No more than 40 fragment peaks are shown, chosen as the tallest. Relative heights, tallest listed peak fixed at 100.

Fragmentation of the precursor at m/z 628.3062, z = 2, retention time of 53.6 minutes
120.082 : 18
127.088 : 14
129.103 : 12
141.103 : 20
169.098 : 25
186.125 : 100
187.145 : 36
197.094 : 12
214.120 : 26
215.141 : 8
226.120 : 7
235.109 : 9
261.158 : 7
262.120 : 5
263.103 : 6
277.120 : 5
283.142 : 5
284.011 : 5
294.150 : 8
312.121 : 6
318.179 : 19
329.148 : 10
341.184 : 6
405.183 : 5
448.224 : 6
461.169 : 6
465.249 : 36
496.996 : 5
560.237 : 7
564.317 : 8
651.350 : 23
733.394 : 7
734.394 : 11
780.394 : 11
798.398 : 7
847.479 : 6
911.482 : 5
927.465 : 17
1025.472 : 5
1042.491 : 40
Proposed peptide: NVDFESVFGNK - firm
Modified residues: none; Molecular formula: C56H82N14O19; Calculated monoisotopic mass: 1254.5881 Da; Error: +7.8 ppm; Explained intensity: 66%; Bond coverage: 8 of 10; Protein: Phosphatidylinositol-binding clathrin assembly protein (PICALM, Q13492); Protein positions: 486-496; Observed mass: 1254.598 Da; Stretches of unproven order: N1-V2, N10-K11
What each peak is:
m/z 120.08: immonium F
m/z 129.10: y1-H2O
m/z 186.13: a2
m/z 197.09: b2-NH3
m/z 214.12: b2
m/z 235.11: int DF-CO
m/z 261.16: y2
m/z 263.10: int DF
m/z 277.12: int FE
m/z 312.12: b3-NH3
m/z 318.18: y3
m/z 329.15: b3
m/z 448.22: y4-NH3
m/z 465.25: y4
m/z 564.32: y5
m/z 651.35: y6
m/z 780.39: y7
m/z 927.47: y8
m/z 1025.47: y9-NH3
m/z 1042.49: y9

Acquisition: Species sampled: Homo sapiens. Frag. method: HCD.